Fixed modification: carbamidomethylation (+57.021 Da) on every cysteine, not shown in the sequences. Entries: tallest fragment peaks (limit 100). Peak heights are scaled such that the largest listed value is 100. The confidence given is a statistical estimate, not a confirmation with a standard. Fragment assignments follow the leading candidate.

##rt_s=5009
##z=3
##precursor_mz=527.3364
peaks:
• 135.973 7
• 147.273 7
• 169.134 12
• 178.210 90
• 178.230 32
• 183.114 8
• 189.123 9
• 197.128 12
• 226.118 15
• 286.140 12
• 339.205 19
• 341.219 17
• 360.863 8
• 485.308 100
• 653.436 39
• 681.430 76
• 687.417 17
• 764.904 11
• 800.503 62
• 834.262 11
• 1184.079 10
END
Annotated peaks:
485.308	y4
681.430	y6
341.219	y6++
653.436	b5
800.503	b6
169.134	int. VP-CO
197.128	int. VP
226.118	int. PQ
339.205	int. PQL
ID: K[+114.0429]AIIIFVPVPQLK
Estimated confidence: 0.90
Alternatives: none
Modified residues: a diglycine remnant of ubiquitin on K1
Matched intensity: 61%
Source protein: Small ribosomal subunit protein eS7 (RPS7, P62081)
Organism: Homo sapiens
Neutral mass: 1578.987 Da
Order not shown by the fragments: K1-I5, P8-V9, P10-K13

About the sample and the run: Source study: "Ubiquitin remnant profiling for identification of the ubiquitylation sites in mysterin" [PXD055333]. The sample was sourced from Homo sapiens. The sample: strain: HEK293T; material: cells; genotype: mysterin RING finger mutant (H4014N) overexpression; extract: K-ε-GG ubiquitin remnant peptide enrichment. Proteins were proteolysed with trypsin. Instrument: Orbitrap Fusion Lumos; fragmentation: HCD.